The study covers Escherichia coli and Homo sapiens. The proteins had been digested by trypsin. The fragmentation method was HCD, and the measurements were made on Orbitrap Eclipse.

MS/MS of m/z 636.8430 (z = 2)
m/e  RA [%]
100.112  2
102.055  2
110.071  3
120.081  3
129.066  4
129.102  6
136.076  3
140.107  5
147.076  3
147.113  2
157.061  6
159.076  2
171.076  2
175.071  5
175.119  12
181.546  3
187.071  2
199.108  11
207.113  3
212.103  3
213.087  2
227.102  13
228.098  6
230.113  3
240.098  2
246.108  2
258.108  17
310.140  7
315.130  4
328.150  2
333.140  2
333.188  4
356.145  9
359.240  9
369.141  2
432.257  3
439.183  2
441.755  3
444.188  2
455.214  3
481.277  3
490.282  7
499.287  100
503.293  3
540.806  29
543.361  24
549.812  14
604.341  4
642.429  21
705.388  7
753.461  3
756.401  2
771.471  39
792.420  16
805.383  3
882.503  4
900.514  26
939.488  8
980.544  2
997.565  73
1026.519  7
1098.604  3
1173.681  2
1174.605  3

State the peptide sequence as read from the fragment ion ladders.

In neutral form, the 2+ precursor at m/z 636.8430 has a mass of 1271.671 Da.

In the y series, reading runs from the C-terminus and begins at water plus a proton (19.018):
y1 175.119: +156.101 = R
y? 359.240: +184.121 = perhaps A + L/I (order unknown)
y? 543.361: +184.121 = perhaps A + L/I (order unknown)
y? 642.429: +99.068 = V
y? 771.471: +129.042 = E
y? 900.514: +129.043 = E
y? 997.565: +97.051 = P
y? 1098.604: +101.039 = T
End of the y ladder to MH+: 174.07 = perhaps S + S

Result: (174.07 Da)TPEEV(184.121 Da)(184.121 Da)R, incomplete where a mass is shown.

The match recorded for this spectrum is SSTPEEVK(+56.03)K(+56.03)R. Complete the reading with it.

The gap of 174.07 is SS, calculated 174.064.
The gap of 184.121 is K(+56.03), calculated 184.121.
The gap of 184.121 is K(+56.03), calculated 184.121.
Calculated mass 1271.672 Da; observed 1271.671 Da.

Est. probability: 0.90
Peak annotations:
- Imm-E, 102.055
- a_2, 147.076
- b_2-H2O, 157.061
- b_2, 175.071
- y_1, 175.119
- int(TP), 199.108
- int(PE), 227.102
- b_3-H2O, 258.108
- int(TPE-H2O), 310.140
- int(TPE), 328.150
- int(PEE), 356.145
- y_2, 359.240
- y_6-H2O²⁺, 441.755
- int(PEEV), 455.214
- y_7-H2O²⁺, 490.282
- y_7²⁺, 499.287
- y_8-H2O²⁺, 540.806
- y_3, 543.361
- y_8²⁺, 549.812
- y_4, 642.429
- y_5-H2O, 753.461
- y_5, 771.471
- y_6-H2O, 882.503
- y_6, 900.514
- y_7-NH3, 980.544
- y_7, 997.565
- y_8, 1098.604